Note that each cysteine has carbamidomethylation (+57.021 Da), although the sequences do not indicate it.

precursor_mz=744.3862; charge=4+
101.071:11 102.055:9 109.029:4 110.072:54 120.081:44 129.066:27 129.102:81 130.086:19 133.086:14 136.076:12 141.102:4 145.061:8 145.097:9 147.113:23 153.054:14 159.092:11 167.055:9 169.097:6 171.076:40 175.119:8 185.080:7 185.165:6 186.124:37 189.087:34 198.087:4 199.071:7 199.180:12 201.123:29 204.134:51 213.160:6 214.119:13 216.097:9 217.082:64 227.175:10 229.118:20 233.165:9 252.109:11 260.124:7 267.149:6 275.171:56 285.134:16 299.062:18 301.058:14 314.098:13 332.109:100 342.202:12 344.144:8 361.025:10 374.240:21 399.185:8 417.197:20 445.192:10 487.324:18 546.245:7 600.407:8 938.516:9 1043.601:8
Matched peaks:
| m/z | ion |
|---|---|
| 101.071 | internal AG-CO |
| 102.055 | imm E |
| 110.072 | imm H |
| 120.081 | imm F |
| 129.066 | internal AG |
| 129.102 | y1-H2O |
| 130.086 | y1-NH3 |
| 145.061 | internal SG |
| 147.113 | y1 |
| 185.165 | internal VI-CO |
| 186.124 | y2-H2O |
| 189.087 | a2 |
| 198.087 | internal TN-H2O |
| 199.071 | b2-H2O |
| 199.180 | internal II-CO |
| 201.123 | internal DI-CO |
| 204.134 | y2 |
| 213.160 | internal VI |
| 214.119 | internal NV |
| 216.097 | internal TN |
| 217.082 | b2 |
| 227.175 | internal II |
| 229.118 | internal DI |
| 252.109 | internal HN |
| 275.171 | y3 |
| 285.134 | internal FH |
| 314.098 | b3-H2O |
| 332.109 | b3 |
| 342.202 | internal DII |
| 344.144 | internal DDI |
| 374.240 | y4 |
| 417.197 | a4 |
| 445.192 | b4 |
| 487.324 | y5 |
| 546.245 | internal FFHN |
| 600.407 | y6 |
| 1043.601 | y10 |
Proposed sequence: TDDIIFFHNVNVDESGKETNVILVAGK
Estimated confidence: 0.90
Mods: none; Calculated mass: 2973.5084 Da; Precursor mass error: +2.5 ppm; Backbone bonds with an ion: 10 of 26; Protein match: Odorant binding protein I f (Obp1f, Q9QYU9); Protein's organism: Rattus norvegicus; Measured neutral mass: 2973.516 Da; Stretches of unproven order: T1-D2, I5-K17, E18-V21

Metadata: The sample under study is from Rattus norvegicus. Conditions of this sample: method: nanoLC-MS/MS, data-dependent acquisition, label-free. Cleavage enzyme: trypsin.